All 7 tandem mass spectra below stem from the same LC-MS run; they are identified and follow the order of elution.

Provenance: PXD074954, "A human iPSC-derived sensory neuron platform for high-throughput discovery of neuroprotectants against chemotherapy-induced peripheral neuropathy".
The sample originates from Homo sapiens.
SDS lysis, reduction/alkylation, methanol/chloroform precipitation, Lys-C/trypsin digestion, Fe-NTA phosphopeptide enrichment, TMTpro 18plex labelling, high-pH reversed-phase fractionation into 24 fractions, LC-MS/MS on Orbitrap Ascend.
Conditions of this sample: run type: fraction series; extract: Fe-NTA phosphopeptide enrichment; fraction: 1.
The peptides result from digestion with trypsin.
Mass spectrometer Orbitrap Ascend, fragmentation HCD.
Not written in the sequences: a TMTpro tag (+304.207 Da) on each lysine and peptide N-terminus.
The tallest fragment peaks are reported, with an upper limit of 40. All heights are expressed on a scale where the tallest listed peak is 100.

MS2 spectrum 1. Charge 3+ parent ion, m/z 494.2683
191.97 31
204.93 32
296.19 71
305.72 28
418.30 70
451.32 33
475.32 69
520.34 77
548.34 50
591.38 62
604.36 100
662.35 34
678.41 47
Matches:
- LGETSAS(+79.97)K (confidence 0.95)
Interpreted peaks:
296.19  y3-H3PO4++
418.30  b1
451.32  y1
475.32  b2
520.34  y2-H3PO4
591.38  y3-H3PO4
604.36  b3
678.41  y4-H3PO4

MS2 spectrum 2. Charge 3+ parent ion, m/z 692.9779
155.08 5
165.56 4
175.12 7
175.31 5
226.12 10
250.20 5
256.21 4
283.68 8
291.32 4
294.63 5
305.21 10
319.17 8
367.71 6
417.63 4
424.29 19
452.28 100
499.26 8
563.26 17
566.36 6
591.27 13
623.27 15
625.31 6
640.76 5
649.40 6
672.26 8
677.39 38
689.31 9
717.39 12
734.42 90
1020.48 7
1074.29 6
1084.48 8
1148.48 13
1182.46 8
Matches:
- FPQGPPSQM(+15.99)GS(+79.97)PM(+15.99)GSR (confidence 0.95)
Interpreted peaks:
155.08  internal-GP
175.12  y1
226.12  internal-PQ
305.21  cleaved tag
319.17  y3
424.29  a1
452.28  b1
499.26  y5-CH4SO
563.26  y5
623.27  y12-H3PO4++
649.40  a3
672.26  y12++
677.39  b3
689.31  y7-H3PO4
717.39  b4-NH3
734.42  b4
1148.48  y11-H3PO4
1182.46  y11-CH4SO

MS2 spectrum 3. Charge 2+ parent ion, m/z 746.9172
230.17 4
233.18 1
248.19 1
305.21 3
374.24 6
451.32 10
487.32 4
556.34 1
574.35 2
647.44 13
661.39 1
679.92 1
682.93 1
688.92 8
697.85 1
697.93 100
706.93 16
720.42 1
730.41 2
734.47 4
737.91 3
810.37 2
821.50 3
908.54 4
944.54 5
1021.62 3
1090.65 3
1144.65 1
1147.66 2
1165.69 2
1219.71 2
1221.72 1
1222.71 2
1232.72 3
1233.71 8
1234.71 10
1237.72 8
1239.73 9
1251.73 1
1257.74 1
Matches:
- S(+79.97)LSSSPVK (confidence 0.99)
Interpreted peaks:
305.21  cleaved tag
451.32  y1
487.32  b2-H3PO4
574.35  b3-H3PO4
647.44  y3
661.39  b4-H3PO4
697.93  parent-H3PO4++
734.47  y4
737.91  parent-H2O++
821.50  y5
908.54  y6
944.54  b7-H3PO4
1021.62  y7

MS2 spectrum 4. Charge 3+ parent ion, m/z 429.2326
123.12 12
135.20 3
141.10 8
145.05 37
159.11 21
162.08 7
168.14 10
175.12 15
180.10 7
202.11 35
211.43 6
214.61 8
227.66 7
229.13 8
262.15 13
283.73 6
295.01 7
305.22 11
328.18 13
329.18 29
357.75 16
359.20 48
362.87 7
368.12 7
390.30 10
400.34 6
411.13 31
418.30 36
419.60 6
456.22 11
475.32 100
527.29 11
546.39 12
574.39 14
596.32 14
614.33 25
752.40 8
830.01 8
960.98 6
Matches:
- LGVSVS(+79.97)PSR (confidence 0.95)
Interpreted peaks:
175.12  y1
180.10  y3++
214.61  y4-H3PO4++
262.15  y2
305.22  cleaved tag
359.20  y3
390.30  a1
418.30  b1
475.32  b2
527.29  y5-H3PO4
546.39  a3
574.39  b3
614.33  y6-H3PO4

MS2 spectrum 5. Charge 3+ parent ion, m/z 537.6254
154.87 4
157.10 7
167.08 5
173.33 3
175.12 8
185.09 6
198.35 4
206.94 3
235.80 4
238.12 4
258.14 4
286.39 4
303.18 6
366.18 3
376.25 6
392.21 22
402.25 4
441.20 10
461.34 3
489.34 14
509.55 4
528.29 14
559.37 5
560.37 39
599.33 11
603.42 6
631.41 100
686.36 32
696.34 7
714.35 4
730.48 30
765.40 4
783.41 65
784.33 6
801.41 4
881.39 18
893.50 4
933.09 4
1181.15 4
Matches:
- ALAAVPSAGS(+79.97)VQR (confidence 0.95)
Interpreted peaks:
157.10  internal-PS-CO
167.08  internal-PS-H2O
175.12  y1
185.09  internal-PS
303.18  y2
376.25  b1
392.21  y8-H3PO4++
402.25  y3
441.20  y8++
461.34  a2
489.34  b2
528.29  y5-H3PO4
560.37  b3
599.33  y6-H3PO4
603.42  a4
631.41  b4
686.36  y7-H3PO4
730.48  b5
783.41  y8-H3PO4
784.33  y7
881.39  y8

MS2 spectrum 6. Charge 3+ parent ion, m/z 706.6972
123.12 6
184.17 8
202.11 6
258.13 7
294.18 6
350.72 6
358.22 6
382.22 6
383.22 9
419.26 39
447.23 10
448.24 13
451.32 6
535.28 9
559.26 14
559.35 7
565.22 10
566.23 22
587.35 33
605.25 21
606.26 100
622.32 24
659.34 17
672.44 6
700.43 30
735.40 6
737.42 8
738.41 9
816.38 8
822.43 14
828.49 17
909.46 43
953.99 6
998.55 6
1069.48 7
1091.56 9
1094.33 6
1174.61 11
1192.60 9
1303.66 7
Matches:
- NPALQTS(+79.97)LSSLSSSVSR (confidence 0.85)
- NPALQT(+79.97)SLSSLSSSVSR (confidence 0.10)
Interpreted peaks for the first candidate:
419.26  b1
535.28  y5
559.35  a3
587.35  b3
622.32  y6
672.44  a4
700.43  b4
735.40  y7
822.43  y8
828.49  b5
909.46  y9
998.55  b7-H3PO4
1091.56  y11-H3PO4
1192.60  b8-NH3

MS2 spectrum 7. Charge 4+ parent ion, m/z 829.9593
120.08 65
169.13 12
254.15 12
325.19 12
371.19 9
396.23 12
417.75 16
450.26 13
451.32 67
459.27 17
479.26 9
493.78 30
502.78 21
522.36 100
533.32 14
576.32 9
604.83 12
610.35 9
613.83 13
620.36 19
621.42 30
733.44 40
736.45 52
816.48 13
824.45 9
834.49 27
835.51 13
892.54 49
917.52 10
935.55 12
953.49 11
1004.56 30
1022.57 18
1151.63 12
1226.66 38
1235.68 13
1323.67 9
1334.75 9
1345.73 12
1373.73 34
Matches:
- LDSLTTSFGFPVGAATLVDEVGVDVAK (confidence 0.99)
Interpreted peaks:
120.08  Imm-F
254.15  internal-PVG
325.19  internal-PVGA
371.19  internal-VGVD
396.23  internal-PVGAA
451.32  y1
522.36  y2
533.32  b2
620.36  b3
621.42  y3
733.44  b4
736.45  y4
816.48  b5-H2O
834.49  b5
892.54  y6
917.52  b6-H2O
935.55  b6
1004.56  b7-H2O
1022.57  b7
1151.63  b8-H2O
1226.66  b9
1235.68  y9
1334.75  y10
1345.73  a10
1373.73  b10